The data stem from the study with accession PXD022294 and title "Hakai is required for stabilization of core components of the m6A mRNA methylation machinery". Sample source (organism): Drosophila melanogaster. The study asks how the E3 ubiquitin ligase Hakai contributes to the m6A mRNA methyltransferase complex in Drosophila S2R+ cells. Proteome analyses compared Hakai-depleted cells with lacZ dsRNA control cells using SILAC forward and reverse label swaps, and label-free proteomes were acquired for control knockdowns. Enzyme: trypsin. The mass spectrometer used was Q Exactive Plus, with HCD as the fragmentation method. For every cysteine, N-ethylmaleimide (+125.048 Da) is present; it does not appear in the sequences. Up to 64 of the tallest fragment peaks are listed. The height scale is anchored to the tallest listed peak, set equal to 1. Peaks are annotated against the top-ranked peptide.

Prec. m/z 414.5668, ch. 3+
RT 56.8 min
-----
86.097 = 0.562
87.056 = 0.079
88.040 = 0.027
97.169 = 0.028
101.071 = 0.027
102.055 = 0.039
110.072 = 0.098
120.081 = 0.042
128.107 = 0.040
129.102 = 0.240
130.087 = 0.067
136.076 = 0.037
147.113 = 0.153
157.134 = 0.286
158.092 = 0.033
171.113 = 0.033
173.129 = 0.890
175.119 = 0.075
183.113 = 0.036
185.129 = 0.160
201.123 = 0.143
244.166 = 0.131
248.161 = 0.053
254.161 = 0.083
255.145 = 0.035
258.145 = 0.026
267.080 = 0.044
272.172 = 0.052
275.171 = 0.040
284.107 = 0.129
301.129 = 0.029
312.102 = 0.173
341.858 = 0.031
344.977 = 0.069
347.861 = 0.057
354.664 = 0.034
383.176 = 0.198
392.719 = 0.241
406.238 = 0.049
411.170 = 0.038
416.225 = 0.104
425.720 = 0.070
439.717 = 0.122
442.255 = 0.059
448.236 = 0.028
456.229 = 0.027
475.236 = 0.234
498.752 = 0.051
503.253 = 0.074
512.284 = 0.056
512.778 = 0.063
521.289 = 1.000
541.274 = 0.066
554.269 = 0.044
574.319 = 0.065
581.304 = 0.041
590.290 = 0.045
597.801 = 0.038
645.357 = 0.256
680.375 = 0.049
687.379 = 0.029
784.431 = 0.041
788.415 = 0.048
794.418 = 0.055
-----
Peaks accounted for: y1 (147.11), y2 (248.16), y7 (788.42), y9++ (521.29), y9+++ (347.86), b2 (201.12), y1-H2O (129.10), y1-NH3 (130.09), y9-H2O++ (512.28), y9-NH3++ (512.78), b2-H2O (183.11), a2 (173.13), int. PR (254.16), int. PRPTE (581.30), int. PRPTEV (680.38), immonium L/I (86.10), immonium N (87.06), immonium E (102.06)
Top hit: SLPRPTEVNTK (strong)
Modified residues: none | Calculated monoisotopic mass: 1240.6776 Da | Precursor error: +0.8 ppm | Bond coverage: 4 of 10 | Protein match: Cell division cycle 5, isoform A (Cdc5, Q9W0R0) | Location: 546-556 | Observed mass: 1240.679 Da | Residues the ladder does not order: S1-L2, P3-R4, P5-N9